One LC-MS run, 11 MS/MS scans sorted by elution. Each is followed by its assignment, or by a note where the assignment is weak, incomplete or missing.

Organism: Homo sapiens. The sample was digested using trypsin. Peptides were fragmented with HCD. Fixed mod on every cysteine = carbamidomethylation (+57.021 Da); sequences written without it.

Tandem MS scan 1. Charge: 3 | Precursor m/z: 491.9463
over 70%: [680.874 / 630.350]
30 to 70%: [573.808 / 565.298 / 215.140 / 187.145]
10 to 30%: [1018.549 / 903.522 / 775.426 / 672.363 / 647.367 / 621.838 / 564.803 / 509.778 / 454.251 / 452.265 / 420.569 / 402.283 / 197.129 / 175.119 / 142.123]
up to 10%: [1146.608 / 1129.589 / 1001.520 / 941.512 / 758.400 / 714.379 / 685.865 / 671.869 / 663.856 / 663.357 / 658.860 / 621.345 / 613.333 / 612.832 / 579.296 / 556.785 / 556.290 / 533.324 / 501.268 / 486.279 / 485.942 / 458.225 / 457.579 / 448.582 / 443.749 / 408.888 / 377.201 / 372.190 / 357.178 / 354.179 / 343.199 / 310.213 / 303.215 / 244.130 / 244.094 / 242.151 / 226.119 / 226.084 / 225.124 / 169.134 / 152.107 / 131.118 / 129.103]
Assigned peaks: 175.119 y1+; 187.145 a2+; 197.129 b2-H2O+; 215.140 b2+; 242.151 int. LQ; 244.094 int. QD; 244.130 int. DK; 303.215 y2+; 310.213 b3-H2O+; 343.199 int. TLQ; 357.178 int. LQD; 372.190 int. QDK; 402.283 y3+; 420.569 y10+++; 443.749 y7-NH3++; 452.265 y7++; 454.251 y11+++; 458.225 int. TLQD; 485.942 p-H2O+++; 486.279 p-H2O+++ 13C; 501.268 y8-NH3++; 509.778 y8++; 533.324 y4+; 564.803 y9-H2O++; 565.298 y9-NH3++; 573.808 y9++; 621.345 y10-H2O++; 621.838 y10-NH3++; 630.350 y10++; 647.367 y5+; 671.869 y11-H2O++; 672.363 y11-NH3++; 680.874 y11++; 758.400 y6-NH3+; 775.426 y6+; 903.522 y7+; 941.512 b8+; 1001.520 y8-NH3+; 1018.549 y8+; 1129.589 y9-NH3+; 1146.608 y9+
Assignment: ITLQDKQNMVKR (confidence 99%)
Molecular formula: C62H112N20O19S; Mass error: +2.5 ppm; Backbone bonds with an ion: 11 of 11; Organism: Homo sapiens

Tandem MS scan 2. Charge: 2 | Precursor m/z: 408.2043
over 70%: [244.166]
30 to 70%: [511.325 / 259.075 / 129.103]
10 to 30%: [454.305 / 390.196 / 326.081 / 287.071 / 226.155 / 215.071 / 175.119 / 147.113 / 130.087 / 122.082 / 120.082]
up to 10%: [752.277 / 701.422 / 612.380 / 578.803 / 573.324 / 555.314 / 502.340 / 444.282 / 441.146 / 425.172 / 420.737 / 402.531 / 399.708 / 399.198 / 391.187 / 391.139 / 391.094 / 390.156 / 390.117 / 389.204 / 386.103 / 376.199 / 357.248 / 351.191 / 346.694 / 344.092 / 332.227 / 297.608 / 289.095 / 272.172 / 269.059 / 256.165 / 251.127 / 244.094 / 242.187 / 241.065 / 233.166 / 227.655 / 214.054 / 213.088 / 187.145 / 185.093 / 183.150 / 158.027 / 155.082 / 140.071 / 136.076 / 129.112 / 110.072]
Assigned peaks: 129.103 y1-H2O+; 130.087 y1-NH3+; 147.113 y1+; 226.155 y2-H2O+; 227.655 y4++; 244.166 y2+; 256.165 y5++; 357.248 y3+; 399.198 p-H2O++; 454.305 y4+; 511.325 y5+; 612.380 y6+
Assignment: [Carbamyl]-CTGPLPK (confidence 90%)
Molecular formula: C34H58N10O11S; Mass error: -8.2 ppm; Backbone bonds with an ion: 6 of 6; Organism: Homo sapiens

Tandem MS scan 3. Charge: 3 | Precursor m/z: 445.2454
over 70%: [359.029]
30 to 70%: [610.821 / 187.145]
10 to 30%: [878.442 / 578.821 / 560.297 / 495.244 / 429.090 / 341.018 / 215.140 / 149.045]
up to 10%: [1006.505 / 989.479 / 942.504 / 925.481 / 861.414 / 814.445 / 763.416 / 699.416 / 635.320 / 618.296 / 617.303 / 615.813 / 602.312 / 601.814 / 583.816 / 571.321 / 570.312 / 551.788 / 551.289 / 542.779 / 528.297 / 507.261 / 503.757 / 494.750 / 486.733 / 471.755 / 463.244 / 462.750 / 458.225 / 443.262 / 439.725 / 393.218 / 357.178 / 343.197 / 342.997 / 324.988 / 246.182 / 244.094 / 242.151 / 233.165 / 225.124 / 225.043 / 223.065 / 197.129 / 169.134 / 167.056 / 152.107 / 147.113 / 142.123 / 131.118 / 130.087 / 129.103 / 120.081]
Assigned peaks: 129.103 y1-H2O+; 130.087 y1-NH3+; 147.113 y1+; 187.145 a2+; 197.129 b2-H2O+; 215.140 b2+; 242.151 int. LQ; 244.094 int. QD; 246.182 y2+; 343.197 int. TLQ; 357.178 int. LQD; 393.218 y3+; 439.725 y7++; 443.262 y4-CH4SO+; 458.225 int. TLQD; 471.755 y8-CH4SO++; 494.750 y8-H2O++; 495.244 y8-NH3++; 503.757 y8++; 507.261 y4+; 528.297 y9-CH4SO++; 551.289 y9-H2O++; 551.788 y9-NH3++; 560.297 y9++; 571.321 y5-CH4SO+; 578.821 y10-CH4SO++; 601.814 y10-H2O++; 602.312 y10-NH3++; 610.821 y10++; 618.296 y5-NH3+; 635.320 y5+; 699.416 y6-CH4SO+; 763.416 y6+; 814.445 y7-CH4SO+; 861.414 y7-NH3+; 878.442 y7+; 942.504 y8-CH4SO+; 989.479 y8-NH3+; 1006.505 y8+
Assignment: ITLQDKQNM[Oxidation]VK (confidence 99%)
Molecular formula: C56H100N16O19S; Mass error: +5.4 ppm; Backbone bonds with an ion: 10 of 10; Organism: Homo sapiens

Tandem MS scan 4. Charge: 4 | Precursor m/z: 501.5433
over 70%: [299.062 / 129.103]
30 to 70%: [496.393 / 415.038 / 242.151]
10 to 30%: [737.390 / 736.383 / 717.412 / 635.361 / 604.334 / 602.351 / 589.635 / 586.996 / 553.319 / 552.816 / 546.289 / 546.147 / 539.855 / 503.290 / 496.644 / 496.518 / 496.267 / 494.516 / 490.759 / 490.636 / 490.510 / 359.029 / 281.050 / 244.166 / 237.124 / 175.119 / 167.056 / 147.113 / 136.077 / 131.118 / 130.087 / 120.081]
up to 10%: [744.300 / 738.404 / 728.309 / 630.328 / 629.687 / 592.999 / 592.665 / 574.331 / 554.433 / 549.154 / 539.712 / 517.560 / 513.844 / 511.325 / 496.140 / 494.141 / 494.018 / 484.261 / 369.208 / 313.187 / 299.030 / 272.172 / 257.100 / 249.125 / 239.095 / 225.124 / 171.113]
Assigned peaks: 129.103 y1-H2O+; 130.087 y1-NH3+; 147.113 y1+; 503.290 y4+; 552.816 y10++; 553.319 y10++ 13C; 592.665 y16+++; 592.999 y16+++ 13C; 602.351 y11++; 604.334 y5+; 635.361 y17+++; 717.412 y6+
Assignment: VKESDKLVATSKITLQDK (confidence 90%)
Molecular formula: C87H155N23O30; Mass error: +6.5 ppm; Backbone bonds with an ion: 8 of 17; Organism: Homo sapiens

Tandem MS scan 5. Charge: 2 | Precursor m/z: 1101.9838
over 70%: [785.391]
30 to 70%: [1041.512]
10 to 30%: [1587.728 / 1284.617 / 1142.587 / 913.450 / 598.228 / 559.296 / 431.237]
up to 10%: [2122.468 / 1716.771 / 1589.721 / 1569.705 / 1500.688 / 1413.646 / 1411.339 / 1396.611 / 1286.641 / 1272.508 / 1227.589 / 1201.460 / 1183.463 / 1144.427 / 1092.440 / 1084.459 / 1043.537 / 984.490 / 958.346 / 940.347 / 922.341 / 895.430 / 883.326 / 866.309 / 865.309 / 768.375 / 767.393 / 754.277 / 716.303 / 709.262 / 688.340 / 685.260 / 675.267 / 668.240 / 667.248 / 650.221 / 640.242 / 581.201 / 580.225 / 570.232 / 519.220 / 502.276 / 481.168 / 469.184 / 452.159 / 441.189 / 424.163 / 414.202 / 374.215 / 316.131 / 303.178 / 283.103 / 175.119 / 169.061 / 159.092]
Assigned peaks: 159.092 imm W; 169.061 b2-H2O+; 175.119 y1+; 283.103 b3-H2O+; 303.178 y2+; 316.131 int. WE; 374.215 y3+; 431.237 y4+; 469.184 b4-H2O+; 502.276 y5+; 559.296 y6+; 598.228 b5-H2O+; 685.260 b6-H2O+; 688.340 y7+; 785.391 y8+; 913.450 y9+; 984.490 y10+; 1041.512 y11+; 1144.427 b10-H2O+; 1201.460 b11-H2O+; 1227.589 y12+; 1284.617 y13+; 1413.646 y14+; 1500.688 y15+; 1569.705 y16-H2O+; 1587.728 y16+; 1716.771 y17+
Assignment: [Acetyl]-SGNWESSEGWGAQPEGAGAQR (confidence 99%)
Molecular formula: C92H131N29O35; Mass error: +7.6 ppm; Backbone bonds with an ion: 17 of 20; Organism: Homo sapiens

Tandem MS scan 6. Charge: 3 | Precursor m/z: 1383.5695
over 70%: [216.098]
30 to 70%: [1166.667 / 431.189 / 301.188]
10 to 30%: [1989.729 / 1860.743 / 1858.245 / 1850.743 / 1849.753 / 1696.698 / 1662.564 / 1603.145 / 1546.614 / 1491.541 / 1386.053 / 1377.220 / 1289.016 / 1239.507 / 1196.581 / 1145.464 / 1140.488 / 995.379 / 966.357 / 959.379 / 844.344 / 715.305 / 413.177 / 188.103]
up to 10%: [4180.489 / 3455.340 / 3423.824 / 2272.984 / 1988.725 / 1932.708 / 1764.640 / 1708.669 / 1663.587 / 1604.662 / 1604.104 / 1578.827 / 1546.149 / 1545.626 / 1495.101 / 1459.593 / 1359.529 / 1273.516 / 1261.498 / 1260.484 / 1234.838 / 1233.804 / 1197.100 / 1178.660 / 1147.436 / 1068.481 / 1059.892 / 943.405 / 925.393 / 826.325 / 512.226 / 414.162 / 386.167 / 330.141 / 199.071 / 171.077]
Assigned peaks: 188.103 a2+; 199.071 b2-NH3+; 216.098 b2+; 301.188 y3+; 330.141 b3+; 413.177 b4-H2O+; 414.162 b4-NH3+; 431.189 b4+; 925.393 b8-H2O+; 943.405 b8+; 1359.529 y11-H2O+; 1546.149 y28++; 1696.698 y30++; 1858.245 b33-H2O++
Assignment: NTNTPNN[Deamidated]WDTAFGHPQAYQGPATGDDDDWDEDWDGPK (confidence 25%); NTNTPN[Deamidated]NWDTAFGHPQAYQGPATGDDDDWDEDWDGPK (confidence 25%); NTNTPNNWDTAFGHPQAYQGPATGDDDDWDEDWDGPK picked at isotope +1 (confidence 5%); something else (confidence 45%)

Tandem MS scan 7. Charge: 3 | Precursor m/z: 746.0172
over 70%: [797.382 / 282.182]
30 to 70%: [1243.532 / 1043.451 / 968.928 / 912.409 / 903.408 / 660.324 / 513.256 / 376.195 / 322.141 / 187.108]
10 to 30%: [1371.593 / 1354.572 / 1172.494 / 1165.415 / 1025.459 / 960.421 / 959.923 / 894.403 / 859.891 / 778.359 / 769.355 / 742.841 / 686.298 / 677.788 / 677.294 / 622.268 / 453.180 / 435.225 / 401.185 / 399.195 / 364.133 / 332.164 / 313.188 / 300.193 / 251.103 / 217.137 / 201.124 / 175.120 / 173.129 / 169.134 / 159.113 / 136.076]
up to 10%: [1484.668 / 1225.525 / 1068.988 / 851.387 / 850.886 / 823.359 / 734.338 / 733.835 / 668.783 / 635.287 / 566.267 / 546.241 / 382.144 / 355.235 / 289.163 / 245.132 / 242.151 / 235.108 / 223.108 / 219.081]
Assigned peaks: 136.076 imm Y; 159.113 a2+; 173.129 int. SI-CO; 175.120 y1+; 187.108 b2+; 201.124 int. SI; 217.137 int. IM-CO; 219.081 int. MS; 223.108 int. SY-CO; 235.108 int. YA; 242.151 int. LQ; 245.132 int. IM; 251.103 int. SY; 282.182 b3-H2O+; 289.163 y2+; 300.193 b3+; 313.188 int. ALQ; 322.141 int. SYA; 332.164 int. SIM; 364.133 int. MSY-H2O; 376.195 y3+; 382.144 int. MSY; 399.195 y6++; 435.225 int. SYAL; 453.180 int. MSYA; 513.256 y4+; 622.268 y10++; 660.324 y5+; 677.294 y11-H2O++; 677.788 y11-NH3++; 686.298 y11++; 733.835 y12-H2O++; 734.338 y12-H2O++ 13C; 742.841 y12++; 769.355 y13-H2O++; 778.359 y13++; 797.382 y6+; 850.886 y14-H2O++; 851.387 y14-H2O++ 13C; 859.891 y14++; 894.403 y7-H2O+; 903.408 y15++; 912.409 y7+; 959.923 y16-H2O++; 960.421 y16-NH3++; 968.928 y16++; 1043.451 y8+; 1068.988 y18++; 1172.494 y9+; 1225.525 y10-H2O+; 1243.532 y10+; 1354.572 y11-NH3+; 1371.593 y11+; 1484.668 y12+
Assignment: VSIMSYALQAEMN[Deamidated]HFHSNR (confidence 99%)
Molecular formula: C96H146N28O30S2; Mass error: +4.3 ppm; Backbone bonds with an ion: 18 of 18; Organism: Homo sapiens

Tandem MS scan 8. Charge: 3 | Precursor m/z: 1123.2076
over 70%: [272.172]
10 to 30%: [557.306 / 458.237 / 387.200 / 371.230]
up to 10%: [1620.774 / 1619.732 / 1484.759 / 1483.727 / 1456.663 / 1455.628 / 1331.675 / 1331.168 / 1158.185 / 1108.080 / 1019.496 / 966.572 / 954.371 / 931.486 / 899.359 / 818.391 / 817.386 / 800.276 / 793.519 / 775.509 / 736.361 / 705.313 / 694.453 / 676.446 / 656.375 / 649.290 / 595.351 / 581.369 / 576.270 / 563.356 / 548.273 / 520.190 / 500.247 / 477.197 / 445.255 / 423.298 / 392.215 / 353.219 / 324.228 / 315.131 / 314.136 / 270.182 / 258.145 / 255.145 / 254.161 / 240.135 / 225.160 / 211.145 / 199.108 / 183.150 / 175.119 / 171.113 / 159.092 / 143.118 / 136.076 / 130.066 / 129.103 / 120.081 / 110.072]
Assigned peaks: 120.081 imm F; 136.076 imm Y; 143.118 int. VA-CO; 159.092 imm W; 171.113 int. VA; 175.119 y1+; 183.150 int. IP-CO; 199.108 int. PT; 211.145 int. IP; 254.161 y2-H2O+; 255.145 y2-NH3+; 270.182 int. IVG; 272.172 y2+; 324.228 int. IPI; 387.200 y3+; 423.298 int. PIIV; 458.237 y4+; 557.306 y5+; 595.351 int. PIIVGD; 656.375 y6+
Assignment: [Acetyl]-EKIPIIVGDYGPMWVYPTSTFDCVVADPR (confidence 60%); something else (confidence 40%)

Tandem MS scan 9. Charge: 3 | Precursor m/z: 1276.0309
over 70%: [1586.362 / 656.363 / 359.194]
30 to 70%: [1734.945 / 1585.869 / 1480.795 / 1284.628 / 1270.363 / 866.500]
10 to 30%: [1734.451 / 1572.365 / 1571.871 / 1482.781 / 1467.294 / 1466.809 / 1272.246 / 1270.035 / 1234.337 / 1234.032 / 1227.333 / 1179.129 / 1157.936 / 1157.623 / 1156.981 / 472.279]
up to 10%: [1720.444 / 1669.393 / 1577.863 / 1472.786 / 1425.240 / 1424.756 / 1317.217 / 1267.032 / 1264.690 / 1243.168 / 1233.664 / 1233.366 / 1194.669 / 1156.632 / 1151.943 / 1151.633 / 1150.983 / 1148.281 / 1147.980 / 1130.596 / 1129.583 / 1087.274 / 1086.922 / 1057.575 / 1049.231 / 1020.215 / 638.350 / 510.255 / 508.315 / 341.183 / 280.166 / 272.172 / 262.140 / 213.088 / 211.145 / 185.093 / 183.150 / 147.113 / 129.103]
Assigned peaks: 129.103 y1-H2O+; 147.113 y1+; 183.150 int. IP-CO; 185.093 int. PS; 211.145 int. IP; 213.088 int. PD; 262.140 y2+; 341.183 y3-H2O+; 359.194 y3+; 472.279 y4+; 508.315 int. PIPSL; 510.255 int. PSLPD; 638.350 y6-H2O+; 656.363 y6+; 866.500 y8+; 1129.583 b17++; 1179.129 b18++; 1194.669 y12+; 1243.168 b19++; 1270.035 p-H2O+++; 1270.363 p-NH3+++; 1284.628 b10+; 1480.795 b24++; 1585.869 b26++; 1586.362 b26++ 13C; 1669.393 b28-NH3++; 1734.451 b29++; 1734.945 b29++ 13C
Assignment: SVNHRYKHFDWLYERLLVKFGSAIPIPSLPDK (confidence 90%)
Molecular formula: C181H273N47O45; Mass error: +5.0 ppm; Backbone bonds with an ion: 11 of 31; Organism: Homo sapiens

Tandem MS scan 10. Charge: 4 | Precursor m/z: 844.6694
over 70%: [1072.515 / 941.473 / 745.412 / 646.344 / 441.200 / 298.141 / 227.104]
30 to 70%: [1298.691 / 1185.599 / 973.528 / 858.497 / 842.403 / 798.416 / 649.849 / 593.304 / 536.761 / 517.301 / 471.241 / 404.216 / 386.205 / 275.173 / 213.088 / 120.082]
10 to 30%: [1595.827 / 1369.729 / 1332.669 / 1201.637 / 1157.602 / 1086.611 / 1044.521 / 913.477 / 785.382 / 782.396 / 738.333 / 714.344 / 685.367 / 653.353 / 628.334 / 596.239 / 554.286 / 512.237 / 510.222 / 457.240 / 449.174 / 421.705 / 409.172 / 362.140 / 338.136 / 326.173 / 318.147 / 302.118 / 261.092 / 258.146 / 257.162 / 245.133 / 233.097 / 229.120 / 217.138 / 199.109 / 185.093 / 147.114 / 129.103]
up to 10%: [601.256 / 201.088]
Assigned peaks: 120.082 imm F; 129.103 y1-H2O+; 147.114 y1+; 185.093 int. PD-CO; 199.109 int. EP-CO; 201.088 b2+; 213.088 int. PD; 217.138 int. MI-CO; 227.104 int. EP; 229.120 int. DL; 233.097 int. TM; 245.133 int. MI; 257.162 y2-H2O+; 258.146 y2-NH3+; 261.092 int. ME; 275.173 y2+; 298.141 int. PEA; 326.173 int. PDL; 362.140 int. TME; 386.205 y3-H2O+; 404.216 y3+; 421.705 b8++; 441.200 int. PDLD; 449.174 int. STME; 471.241 b9++; 510.222 int. PEAPD; 517.301 y4+; 536.761 b10++; 554.286 int. PDLDL; 593.304 b11++; 601.256 b5+; 628.334 y5-H2O+; 646.344 y5+; 649.849 y11++; 653.353 int. PDLDLV; 685.367 y12++; 714.344 b6+; 745.412 y6+; 785.382 b7+; 798.416 y14++; 842.403 b8+; 858.497 y7+; 913.477 a9+; 941.473 b9+; 973.528 y8+; 1044.521 a10+; 1072.515 b10+; 1086.611 y9+; 1157.602 a11+; 1185.599 b11+; 1201.637 y10+; 1298.691 y11+; 1332.669 b12+; 1369.729 y12+; 1595.827 y14+
Assignment: AERDELAGVMIFSTMEPEAPDLDLVEIEQK (confidence 99%)
Molecular formula: C146H235N35O52S2; Mass error: +6.6 ppm; Backbone bonds with an ion: 22 of 29; Organism: Homo sapiens

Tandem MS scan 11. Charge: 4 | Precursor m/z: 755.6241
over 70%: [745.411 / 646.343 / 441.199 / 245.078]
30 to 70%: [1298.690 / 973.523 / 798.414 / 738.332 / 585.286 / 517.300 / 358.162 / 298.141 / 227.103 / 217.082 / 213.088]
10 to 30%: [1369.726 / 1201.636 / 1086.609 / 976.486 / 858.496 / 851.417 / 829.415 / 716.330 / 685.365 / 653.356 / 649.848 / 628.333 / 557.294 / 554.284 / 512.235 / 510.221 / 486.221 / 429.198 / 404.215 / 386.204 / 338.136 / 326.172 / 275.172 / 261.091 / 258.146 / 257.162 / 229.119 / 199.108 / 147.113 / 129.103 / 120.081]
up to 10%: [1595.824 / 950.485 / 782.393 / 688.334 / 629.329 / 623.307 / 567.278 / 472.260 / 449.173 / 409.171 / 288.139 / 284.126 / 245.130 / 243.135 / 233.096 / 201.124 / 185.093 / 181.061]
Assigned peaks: 120.081 imm F; 129.103 y1-H2O+; 147.113 y1+; 185.093 int. PD-CO; 199.108 int. EP-CO; 201.124 int. DL-CO; 213.088 int. PD; 217.082 a2+; 227.103 int. EP; 229.119 int. DL; 233.096 int. TM; 243.135 int. EL; 245.078 b2+; 257.162 y2-H2O+; 258.146 y2-NH3+; 261.091 int. ME; 275.172 y2+; 284.126 int. APD; 288.139 int. GVM; 298.141 int. PEA; 326.172 int. PDL; 358.162 b3+; 386.204 y3-H2O+; 404.215 y3+; 429.198 b4+; 441.199 int. PDLD; 449.173 int. STME; 486.221 b5+; 510.221 int. PEAPD; 517.300 y4+; 554.284 int. PDLDL; 557.294 a6+; 567.278 b6-H2O+; 585.286 b6+; 623.307 int. PEAPDL; 628.333 y5-H2O+; 646.343 y5+; 649.848 y11++; 653.356 int. PDLDLV; 685.365 y12++; 688.334 a7+; 716.330 b7+; 745.411 y6+; 798.414 y14++; 829.415 b8+; 858.496 y7+; 973.523 y8+; 976.486 b9+; 1086.609 y9+; 1201.636 y10+; 1298.690 y11+; 1369.726 y12+; 1595.824 y14+
Assignment: DELAGVMIFSTMEPEAPDLDLVEIEQK (confidence 99%)
Molecular formula: C132H211N29O47S2; Mass error: +7.3 ppm; Backbone bonds with an ion: 21 of 26; Organism: Homo sapiens